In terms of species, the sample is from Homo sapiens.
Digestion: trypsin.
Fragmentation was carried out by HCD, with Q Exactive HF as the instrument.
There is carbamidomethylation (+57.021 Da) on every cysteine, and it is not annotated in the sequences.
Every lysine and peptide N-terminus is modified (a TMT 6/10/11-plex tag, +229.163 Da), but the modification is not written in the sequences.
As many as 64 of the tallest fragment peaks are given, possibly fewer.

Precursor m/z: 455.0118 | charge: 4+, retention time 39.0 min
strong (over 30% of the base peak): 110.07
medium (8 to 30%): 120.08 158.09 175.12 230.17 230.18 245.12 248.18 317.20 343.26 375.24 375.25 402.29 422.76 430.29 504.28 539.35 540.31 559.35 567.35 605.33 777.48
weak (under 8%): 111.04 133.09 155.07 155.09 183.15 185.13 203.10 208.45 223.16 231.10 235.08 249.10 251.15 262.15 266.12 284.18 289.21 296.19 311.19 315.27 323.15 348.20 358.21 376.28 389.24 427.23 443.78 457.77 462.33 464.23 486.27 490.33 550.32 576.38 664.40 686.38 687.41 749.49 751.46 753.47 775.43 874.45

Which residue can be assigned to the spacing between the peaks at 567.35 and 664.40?
Gap: 97.05 | Match: proline (P) | Residue mass: 97.05

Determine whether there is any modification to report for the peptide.
No modification to report.

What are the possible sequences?
SLHPIHQGITELSR
Est. probability: 99%
Alternative assignments: none

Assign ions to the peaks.
imm H = 110.07, b3 = 567.35, b2 = 430.29, tag ion = 230.17, y5 = 605.33, b1 = 317.20, y1 = 175.12, y3 = 375.24, b5 = 777.48, y4 = 504.28, a3 = 539.35, a2 = 402.29, y2-17 = 245.12, y1-17 = 158.09, int(TE) = 231.10, int(TE-28) = 203.10, y2 = 262.15, b3^2+ = 284.18, int(HQ) = 266.12, a5 = 749.49, b6^2+ = 457.77, int(LH) = 251.15, b7^3+ = 348.20, b4 = 664.40, a1 = 289.21, y7 = 775.43, y3-17 = 358.21, int(LH-28) = 223.16, y4-18 = 486.27, b5^2+ = 389.24, b8^2+ = 550.32, int(HQG) = 323.15

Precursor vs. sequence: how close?
By calculation the m/z is 455.0112, which means an error of +1.2 ppm.